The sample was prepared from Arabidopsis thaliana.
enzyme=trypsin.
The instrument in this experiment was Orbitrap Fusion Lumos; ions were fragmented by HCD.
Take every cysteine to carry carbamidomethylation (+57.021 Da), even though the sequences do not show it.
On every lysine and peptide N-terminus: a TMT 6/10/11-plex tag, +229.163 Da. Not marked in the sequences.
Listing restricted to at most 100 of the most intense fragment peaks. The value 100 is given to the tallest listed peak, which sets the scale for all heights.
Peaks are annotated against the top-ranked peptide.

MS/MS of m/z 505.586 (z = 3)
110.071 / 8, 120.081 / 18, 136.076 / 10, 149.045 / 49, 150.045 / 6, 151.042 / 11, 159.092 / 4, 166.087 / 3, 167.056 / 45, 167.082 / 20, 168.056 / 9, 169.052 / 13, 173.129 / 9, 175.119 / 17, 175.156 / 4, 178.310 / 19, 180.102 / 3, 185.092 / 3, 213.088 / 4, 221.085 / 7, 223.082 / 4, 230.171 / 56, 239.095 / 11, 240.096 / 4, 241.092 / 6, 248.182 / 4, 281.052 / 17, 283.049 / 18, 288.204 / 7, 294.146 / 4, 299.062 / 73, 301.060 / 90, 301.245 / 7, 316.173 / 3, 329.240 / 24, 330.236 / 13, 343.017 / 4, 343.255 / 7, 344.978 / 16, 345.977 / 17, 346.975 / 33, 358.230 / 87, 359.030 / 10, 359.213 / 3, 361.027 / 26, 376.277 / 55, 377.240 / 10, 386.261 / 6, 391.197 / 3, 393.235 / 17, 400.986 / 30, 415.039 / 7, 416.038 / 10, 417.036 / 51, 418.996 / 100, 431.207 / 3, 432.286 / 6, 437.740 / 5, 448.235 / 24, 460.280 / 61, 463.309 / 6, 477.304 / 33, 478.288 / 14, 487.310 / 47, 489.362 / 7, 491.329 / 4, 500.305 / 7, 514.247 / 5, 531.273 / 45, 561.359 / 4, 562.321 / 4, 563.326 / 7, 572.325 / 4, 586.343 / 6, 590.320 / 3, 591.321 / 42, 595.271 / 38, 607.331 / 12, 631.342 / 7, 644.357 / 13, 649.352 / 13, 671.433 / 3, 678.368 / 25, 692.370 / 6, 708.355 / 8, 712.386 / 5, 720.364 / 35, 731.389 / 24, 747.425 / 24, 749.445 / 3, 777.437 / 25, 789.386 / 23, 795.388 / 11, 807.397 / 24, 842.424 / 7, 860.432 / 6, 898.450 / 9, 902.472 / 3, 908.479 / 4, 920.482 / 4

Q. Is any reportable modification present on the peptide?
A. Yes, the peptide carries oxidation on M7.

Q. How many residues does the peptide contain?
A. Peptide length = 10 residues.

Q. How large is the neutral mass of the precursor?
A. 1513.736 Da, found by subtracting 1.00728 from the m/z and multiplying the difference by 3.

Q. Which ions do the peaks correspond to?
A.
175.119: y1
288.204: y2
448.235: y3
595.271: y4
708.355: y5
795.388: y6
329.240: b1
460.280: b2
591.321: b3
720.364: b4
807.397: b5
920.482: b6
431.207: y3-NH3
531.273: y4-CH4SO
644.357: y5-CH4SO
731.389: y6-CH4SO
860.432: y7-CH4SO
789.386: b5-H2O
902.472: b6-H2O
301.245: a1
432.286: a2
563.326: a3
692.370: a4
230.171: cleaved tag

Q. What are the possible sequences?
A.
* VMMESLM(+15.99)CLR, probability 99%

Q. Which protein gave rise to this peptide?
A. Delta-aminolevulinic acid dehydratase 1, chloroplastic (HEMB1, Q9SFH9), residues 397 to 406; it is shared, with other genes numbering 1.